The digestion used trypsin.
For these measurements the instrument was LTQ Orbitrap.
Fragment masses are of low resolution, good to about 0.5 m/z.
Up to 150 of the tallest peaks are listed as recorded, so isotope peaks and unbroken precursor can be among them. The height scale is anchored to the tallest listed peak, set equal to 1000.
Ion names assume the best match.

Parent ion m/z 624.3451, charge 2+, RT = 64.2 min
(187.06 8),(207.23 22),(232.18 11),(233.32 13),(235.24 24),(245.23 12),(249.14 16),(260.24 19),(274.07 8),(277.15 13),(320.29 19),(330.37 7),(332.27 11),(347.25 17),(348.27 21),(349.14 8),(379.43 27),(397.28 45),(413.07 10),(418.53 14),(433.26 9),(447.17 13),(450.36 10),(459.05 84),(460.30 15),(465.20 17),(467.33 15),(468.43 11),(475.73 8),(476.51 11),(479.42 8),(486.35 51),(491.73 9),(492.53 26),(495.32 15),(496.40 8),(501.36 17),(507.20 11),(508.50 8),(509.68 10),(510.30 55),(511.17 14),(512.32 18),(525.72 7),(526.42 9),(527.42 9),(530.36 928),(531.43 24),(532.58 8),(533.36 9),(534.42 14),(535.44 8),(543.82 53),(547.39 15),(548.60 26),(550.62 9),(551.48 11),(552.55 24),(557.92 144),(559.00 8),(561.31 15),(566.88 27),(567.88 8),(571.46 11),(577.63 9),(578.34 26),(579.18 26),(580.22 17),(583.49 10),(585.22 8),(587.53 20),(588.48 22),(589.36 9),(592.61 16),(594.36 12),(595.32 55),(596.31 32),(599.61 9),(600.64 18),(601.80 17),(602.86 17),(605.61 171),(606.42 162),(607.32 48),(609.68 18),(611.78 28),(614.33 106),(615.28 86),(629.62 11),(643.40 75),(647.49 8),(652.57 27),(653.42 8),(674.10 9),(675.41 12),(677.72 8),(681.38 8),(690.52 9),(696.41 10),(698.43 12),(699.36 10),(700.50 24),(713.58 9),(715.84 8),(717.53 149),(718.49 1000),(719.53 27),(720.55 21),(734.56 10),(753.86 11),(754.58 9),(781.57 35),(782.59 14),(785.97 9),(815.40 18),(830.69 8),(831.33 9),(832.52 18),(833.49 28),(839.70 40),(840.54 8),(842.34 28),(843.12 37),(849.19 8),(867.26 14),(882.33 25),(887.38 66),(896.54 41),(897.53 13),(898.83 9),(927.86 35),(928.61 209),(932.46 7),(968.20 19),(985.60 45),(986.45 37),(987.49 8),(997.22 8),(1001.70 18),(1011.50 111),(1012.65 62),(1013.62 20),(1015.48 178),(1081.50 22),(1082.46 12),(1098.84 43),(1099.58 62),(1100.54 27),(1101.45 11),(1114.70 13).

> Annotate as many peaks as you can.
530.36,y5
531.43,y5 iso1
557.92,b10++
643.40,y6
700.50,b6-H2O
718.49,b6
719.53,b6 iso1
887.38,y8
928.61,b8
985.60,b9

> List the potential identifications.
  ILK[Label:13C(6)]DEIPIGED, probability 0.99

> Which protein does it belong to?
Trafficking protein particle complex subunit BET3 (BET3, P36149), residues 183 to 193.

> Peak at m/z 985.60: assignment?
The peak at m/z 985.60 comes from b9, that is, the first 9 residues (ILKDEIPIG), charge 1+.

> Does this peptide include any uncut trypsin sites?
It has none.